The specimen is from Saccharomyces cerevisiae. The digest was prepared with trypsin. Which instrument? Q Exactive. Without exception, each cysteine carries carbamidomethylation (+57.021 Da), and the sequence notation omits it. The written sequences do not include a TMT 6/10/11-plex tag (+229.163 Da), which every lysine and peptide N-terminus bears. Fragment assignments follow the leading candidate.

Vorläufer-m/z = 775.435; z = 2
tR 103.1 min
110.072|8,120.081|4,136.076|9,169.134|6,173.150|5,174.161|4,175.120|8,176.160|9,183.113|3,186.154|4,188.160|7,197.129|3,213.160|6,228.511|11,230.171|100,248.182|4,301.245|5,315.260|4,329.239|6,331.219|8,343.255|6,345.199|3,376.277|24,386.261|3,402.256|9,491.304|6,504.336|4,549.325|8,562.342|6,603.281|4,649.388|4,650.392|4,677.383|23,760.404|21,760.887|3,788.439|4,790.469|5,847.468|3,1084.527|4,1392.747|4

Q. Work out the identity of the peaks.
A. y1 = 376.277 | y2 = 491.304 | y5 = 760.404 | b1 = 331.219 | b2 = 402.256 | b3 = 549.325 | b4 = 677.383 | b5 = 790.469 | a4 = 649.388 | imm F = 120.081 | tag ion = 230.171

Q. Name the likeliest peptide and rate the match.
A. TAFQIPGDDK
Certainty: very strong